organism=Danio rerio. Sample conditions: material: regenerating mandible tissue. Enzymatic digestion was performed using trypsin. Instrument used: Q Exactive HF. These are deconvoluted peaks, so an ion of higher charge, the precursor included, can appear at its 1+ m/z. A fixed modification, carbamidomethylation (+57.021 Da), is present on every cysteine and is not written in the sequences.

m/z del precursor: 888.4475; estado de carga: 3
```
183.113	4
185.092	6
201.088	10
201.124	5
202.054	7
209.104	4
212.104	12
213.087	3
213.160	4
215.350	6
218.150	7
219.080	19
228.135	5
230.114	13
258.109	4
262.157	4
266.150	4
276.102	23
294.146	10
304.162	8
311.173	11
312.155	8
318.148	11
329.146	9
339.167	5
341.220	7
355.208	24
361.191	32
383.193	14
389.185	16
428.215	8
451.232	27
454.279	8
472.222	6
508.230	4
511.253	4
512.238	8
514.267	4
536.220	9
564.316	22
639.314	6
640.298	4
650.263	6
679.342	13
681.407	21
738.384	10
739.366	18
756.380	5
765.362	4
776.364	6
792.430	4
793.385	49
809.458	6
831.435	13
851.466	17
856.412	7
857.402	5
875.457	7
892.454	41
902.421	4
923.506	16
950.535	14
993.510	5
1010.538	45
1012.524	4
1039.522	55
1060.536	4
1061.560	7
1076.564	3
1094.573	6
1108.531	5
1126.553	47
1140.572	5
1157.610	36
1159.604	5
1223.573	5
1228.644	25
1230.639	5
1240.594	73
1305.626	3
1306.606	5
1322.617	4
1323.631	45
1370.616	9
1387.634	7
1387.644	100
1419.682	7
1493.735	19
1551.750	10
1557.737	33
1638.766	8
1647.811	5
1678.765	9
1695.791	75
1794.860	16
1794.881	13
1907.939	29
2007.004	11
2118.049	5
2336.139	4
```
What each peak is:
mz,ion
218.150,y2 +AK
355.208,y3 +H
454.279,y4 +V
681.407,y7 +GGL
809.458,y8 +Q
923.506,y9 +N
1010.538,y10 +S
1157.610,y11 +F
1228.644,y12 +A
1551.750,y14 +YC
776.364,y14++
1638.766,y15 +S
1695.791,y16 +G
1794.860,y17 +V
1907.939,y18 +L
2007.004,y19 +V
230.114,b2 +QT
756.380,b7
201.124,y2-NH3
792.430,y8-NH3
993.510,y10-NH3
1140.572,y11-NH3
1678.765,y16-NH3
2118.049,y20-NH3
212.104,b2-H2O
213.087,b2-NH3
311.173,b3-H2O
312.155,b3-NH3
383.193,b4-NH3
511.253,b5-H2O
512.238,b5-NH3
639.314,b6-H2O
640.298,b6-NH3
738.384,b7-H2O
739.366,b7-NH3
851.466,b8-H2O
950.535,b9-H2O
1094.573,b11-H2O
228.135,int GGL
329.146,int AEQ
341.220,int QVL
428.215,int VAEQ
Interpretation: QTVAEQVLVGSYCAFSNQGGLVHAK (confidence 99%)
Modifications: only the fixed ones | Formula: C116H183N33O37S | Mass error: +1.3 ppm | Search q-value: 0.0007 | Taxon: Danio rerio | Order not fixed by the main ion series: Q1-T2, V3-Q6, Y12-C13, G19-L21, A24-K25